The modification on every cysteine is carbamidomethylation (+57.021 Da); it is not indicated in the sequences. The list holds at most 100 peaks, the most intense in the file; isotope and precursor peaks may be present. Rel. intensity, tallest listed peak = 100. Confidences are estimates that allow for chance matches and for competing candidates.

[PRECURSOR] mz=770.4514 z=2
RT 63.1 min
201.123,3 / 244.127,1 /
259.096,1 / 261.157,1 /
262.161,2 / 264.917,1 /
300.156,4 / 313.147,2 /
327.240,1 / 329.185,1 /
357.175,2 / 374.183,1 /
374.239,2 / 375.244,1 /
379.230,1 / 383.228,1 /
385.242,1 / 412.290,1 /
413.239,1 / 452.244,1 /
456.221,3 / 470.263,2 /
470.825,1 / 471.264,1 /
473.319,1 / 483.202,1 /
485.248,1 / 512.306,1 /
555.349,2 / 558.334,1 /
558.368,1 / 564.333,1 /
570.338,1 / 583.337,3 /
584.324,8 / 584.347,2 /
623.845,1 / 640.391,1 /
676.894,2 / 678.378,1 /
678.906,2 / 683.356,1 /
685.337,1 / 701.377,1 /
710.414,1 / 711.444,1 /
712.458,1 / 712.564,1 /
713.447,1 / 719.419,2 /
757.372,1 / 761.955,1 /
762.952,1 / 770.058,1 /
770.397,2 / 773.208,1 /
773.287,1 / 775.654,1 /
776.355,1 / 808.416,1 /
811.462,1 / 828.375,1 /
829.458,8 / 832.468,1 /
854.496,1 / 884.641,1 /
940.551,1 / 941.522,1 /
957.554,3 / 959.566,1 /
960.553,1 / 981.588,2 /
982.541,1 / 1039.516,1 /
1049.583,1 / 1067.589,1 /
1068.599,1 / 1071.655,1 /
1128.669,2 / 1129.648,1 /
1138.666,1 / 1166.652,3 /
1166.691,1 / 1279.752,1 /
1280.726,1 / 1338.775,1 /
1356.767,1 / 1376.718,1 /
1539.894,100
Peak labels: 261.157 [y2+] | 374.239 [y3+] | 829.458 [y7+] | 957.554 [y8+] | 564.333 [y10++] | 678.378 [y12++] | 300.156 [b3+] | 413.239 [b4+] | 470.263 [b5+] | 583.337 [b6+] | 711.444 [b7+] | 1067.589 [b10+] | 1166.652 [b11+] | 1279.752 [b12+] | 244.127 [y2-NH3+] | 555.349 [y5-NH3+] | 452.244 [b5-H2O+] | 1049.583 [b10-H2O+] | 385.242 [a4+] | 1138.666 [a11+] | 1539.894 [parent+] | 375.244 [y3+ isotope] | 471.264 [b5+ isotope] | 1068.599 [b10+ isotope]
First choice: AIDLGLKPCVVINK
Estimated confidence: almost certain, 99%
Modified residues: only the fixed ones
Molecular formula: C69H122N18O19S
Precursor error: +1.8 ppm
Intensity explained: 64%
Bonds covered: 9 of 13
Measured neutral mass: 1538.888 Da
Order not fixed by the main ion series: A1-I2, P8-V10, N13-K14

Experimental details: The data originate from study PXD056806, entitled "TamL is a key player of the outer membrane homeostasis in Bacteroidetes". Material from Flavobacterium johnsoniae was analysed. Proteins were cut into peptides with trypsin. The mass spectrometer used for acquisition was timsTOF Pro.